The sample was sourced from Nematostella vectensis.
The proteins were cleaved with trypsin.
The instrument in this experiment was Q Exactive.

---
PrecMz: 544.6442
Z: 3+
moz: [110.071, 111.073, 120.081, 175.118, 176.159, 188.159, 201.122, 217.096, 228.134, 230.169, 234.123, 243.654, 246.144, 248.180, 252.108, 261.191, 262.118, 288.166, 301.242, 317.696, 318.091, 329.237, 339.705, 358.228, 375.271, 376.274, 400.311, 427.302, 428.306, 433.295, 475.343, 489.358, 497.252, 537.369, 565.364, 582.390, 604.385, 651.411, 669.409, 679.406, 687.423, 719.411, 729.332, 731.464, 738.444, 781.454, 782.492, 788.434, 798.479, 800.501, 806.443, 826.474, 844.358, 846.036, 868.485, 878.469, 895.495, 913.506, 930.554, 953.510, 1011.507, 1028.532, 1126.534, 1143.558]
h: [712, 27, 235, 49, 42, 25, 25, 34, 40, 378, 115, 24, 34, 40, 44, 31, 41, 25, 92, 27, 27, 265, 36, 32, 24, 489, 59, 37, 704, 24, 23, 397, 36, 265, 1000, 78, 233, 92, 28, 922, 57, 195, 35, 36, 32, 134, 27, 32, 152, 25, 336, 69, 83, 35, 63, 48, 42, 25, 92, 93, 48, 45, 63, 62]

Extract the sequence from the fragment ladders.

In neutral form, the 3+ precursor at m/z 544.6442 has a mass of 1630.911 Da.

Reading the y ions from the C-terminus, with water plus a proton (19.018) as the start:
y1 376.274: +357.256 = K(+229.16)
y2 489.358: +113.084 = L/I
y3 604.385: +115.027 = D
y4 719.411: +115.026 = D
y5 806.443: +87.032 = S
y6 953.510: +147.067 = F
Whole peptide (MH+) minus the last y ion: 678.41 = a gap, not read here

From the N-terminus, the b series, with one proton (1.007) as its origin:
b1 329.237: +328.230 = V with the terminal +229.16
b2 428.306: +99.069 = V
b3 565.364: +137.058 = H
b4 679.406: +114.042 = N
b5 826.474: +147.068 = F
b6 913.506: +87.032 = S
b7 1028.532: +115.026 = D
b8 1143.558: +115.026 = D
Mass difference, last b ion to MH+ minus H2O: 470.35 = a gap (could be K(+229.16) + L/I, in either order)

Peptide match [+229.1629]-VVHNFSDDIK[+229.1629]; calc. mass 1630.908 Da. The ladders do not distinguish L from I.

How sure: 99%
Ions assigned:
* 565.364 = b_3
* 679.406 = b_4
* 110.071 = imm H
* 428.306 = b_2
* 376.274 = y_1
* 489.358 = y_2
* 230.169 = whole tag
* 806.443 = y_5
* 537.369 = a_3
* 329.237 = b_1
* 120.081 = imm F
* 604.385 = y_3
* 719.411 = y_4
* 798.479 = a_5
* 234.123 = int. NF-CO
* 953.510 = y_6
* 651.411 = a_4
* 301.242 = a_1
* 826.474 = b_5
* 1126.534 = b_8-NH3
* 1143.558 = b_8
* 400.311 = a_2
* 1011.507 = b_7-NH3
* 1028.532 = b_7
* 252.108 = int. HN
* 895.495 = b_6-H2O
* 262.118 = int. NF
* 788.434 = y_5-H2O
* 111.073 = imm H isotope
* 318.091 = int. SDD
* 913.506 = b_6